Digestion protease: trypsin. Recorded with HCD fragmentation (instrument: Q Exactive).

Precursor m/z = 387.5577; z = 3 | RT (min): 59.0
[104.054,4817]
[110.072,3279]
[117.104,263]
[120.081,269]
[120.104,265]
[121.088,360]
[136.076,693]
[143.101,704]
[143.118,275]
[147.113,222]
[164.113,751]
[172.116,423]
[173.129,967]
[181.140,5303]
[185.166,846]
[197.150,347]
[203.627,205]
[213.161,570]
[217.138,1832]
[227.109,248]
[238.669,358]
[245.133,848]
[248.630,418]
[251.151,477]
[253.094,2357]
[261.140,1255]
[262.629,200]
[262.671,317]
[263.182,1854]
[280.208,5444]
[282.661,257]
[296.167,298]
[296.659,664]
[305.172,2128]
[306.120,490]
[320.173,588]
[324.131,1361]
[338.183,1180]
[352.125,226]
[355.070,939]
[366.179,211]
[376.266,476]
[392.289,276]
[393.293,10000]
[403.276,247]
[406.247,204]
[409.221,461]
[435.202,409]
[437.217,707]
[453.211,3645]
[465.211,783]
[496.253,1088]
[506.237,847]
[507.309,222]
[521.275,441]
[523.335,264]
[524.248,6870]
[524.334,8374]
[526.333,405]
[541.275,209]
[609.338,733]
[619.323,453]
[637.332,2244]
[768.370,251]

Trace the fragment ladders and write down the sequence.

Precursor m/z = 387.5577, charge = 3+, neutral mass = 1159.651 Da.

The y ions, taken from the C-terminus, build up from water plus a proton (19.018):
y1 181.140: +162.122 = R(+6.02)
y2 280.208: +99.068 = V
y3 393.293: +113.085 = L/I
y4 524.334: +131.041 = M
Subtract the last y ion from the whole peptide (MH+): 636.32 = unidentified residues

Reading from the N-terminal end, the b series starts at a proton (1.007):
b ion 338.183: +337.176 = unidentified residues
b ion 453.211: +115.028 = D
b ion 524.248: +71.037 = A
b ion 637.332: +113.084 = L/I
b ion 768.370: +131.038 = M
Gap from the last b ion to MH+ - H2O: 374.28 = unidentified residues

Result: [337.176]DALMLVR[Label:13C(6)], incomplete where a mass is shown. Mass does not tell L from I, so L stands for either.

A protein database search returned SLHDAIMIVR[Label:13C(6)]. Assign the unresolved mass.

Gap 337.176 -> SLH (337.175)
Peptide mass: 1159.648 Da (calculated).

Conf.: near certain
Assignments:
M immonium: 104.054
H immonium: 110.072
y1-NH3: 164.113
a2: 173.129
y1: 181.140
int IV-CO: 185.166
y3++: 197.150
int IV: 213.161
int IM-CO: 217.138
b4++: 227.109
int IM: 245.133
int LH: 251.151
int HD: 253.094
b5++: 262.629
y4++: 262.671
y2-NH3: 263.182
y2: 280.208
b3-H2O: 320.173
int HDA: 324.131
b3: 338.183
int LHD: 366.179
y3-NH3: 376.266
y3: 393.293
b4-H2O: 435.202
int LHDA: 437.217
b4: 453.211
a5: 496.253
b5-H2O: 506.237
y4-NH3: 507.309
b5: 524.248
y4: 524.334
a6: 609.338
b6-H2O: 619.323
b6: 637.332
b7: 768.370